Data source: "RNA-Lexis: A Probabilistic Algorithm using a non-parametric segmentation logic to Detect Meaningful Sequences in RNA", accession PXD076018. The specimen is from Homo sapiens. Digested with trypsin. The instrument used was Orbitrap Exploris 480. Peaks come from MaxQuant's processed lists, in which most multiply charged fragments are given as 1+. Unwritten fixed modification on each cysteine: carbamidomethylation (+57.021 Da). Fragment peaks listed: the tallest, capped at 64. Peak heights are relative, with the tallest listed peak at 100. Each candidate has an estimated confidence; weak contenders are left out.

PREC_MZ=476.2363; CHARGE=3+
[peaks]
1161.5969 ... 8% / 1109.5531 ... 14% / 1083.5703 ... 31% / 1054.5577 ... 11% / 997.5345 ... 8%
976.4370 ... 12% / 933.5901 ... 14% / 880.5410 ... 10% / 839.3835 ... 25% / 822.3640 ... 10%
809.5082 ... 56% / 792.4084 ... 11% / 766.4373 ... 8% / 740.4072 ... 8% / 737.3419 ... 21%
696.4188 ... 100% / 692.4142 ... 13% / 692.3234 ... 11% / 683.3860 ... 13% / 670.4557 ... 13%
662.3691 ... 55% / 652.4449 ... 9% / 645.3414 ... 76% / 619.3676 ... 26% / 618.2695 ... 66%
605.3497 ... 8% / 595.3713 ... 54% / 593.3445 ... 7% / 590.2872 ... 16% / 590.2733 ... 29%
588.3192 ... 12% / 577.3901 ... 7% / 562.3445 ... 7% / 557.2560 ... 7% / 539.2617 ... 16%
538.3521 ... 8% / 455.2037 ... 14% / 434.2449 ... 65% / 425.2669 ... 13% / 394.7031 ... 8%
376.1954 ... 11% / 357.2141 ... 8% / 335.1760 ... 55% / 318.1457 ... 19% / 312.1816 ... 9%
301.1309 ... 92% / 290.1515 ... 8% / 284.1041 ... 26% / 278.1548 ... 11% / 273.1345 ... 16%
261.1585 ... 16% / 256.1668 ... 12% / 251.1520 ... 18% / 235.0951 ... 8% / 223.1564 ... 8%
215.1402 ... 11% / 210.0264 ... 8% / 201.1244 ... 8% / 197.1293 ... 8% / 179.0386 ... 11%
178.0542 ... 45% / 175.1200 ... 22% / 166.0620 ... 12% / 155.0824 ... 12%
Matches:
1) YHPGYFGK[Carbamyl]VGMK (0.90)
Modified residues: carbamylation on K8; Formula: C67H95N17O16S; Theoretical neutral mass: 1425.6863 Da; Backbone bonds with an ion: 8 of 11; Species: Homo sapiens; Neutral mass: 1425.687 Da
Ion assignments: 273.13 [a2]; 278.15 [y2]; 301.13 [b2]; 318.15 [y3-NH3]; 335.18 [y3]; 376.20 [y10³⁺]; 434.24 [y4]; 455.20 [b4]; 539.26 [int YFGK[Carbamyl]]; 588.32 [y5-NH3]; 590.27 [a5]; 605.35 [y5]; 618.27 [b5]; 645.34 [y6-NH3]; 662.37 [y6]; 792.41 [y7-NH3]; 822.36 [b7]; 976.44 [b8-NH3]; 1109.55 [y10-NH3]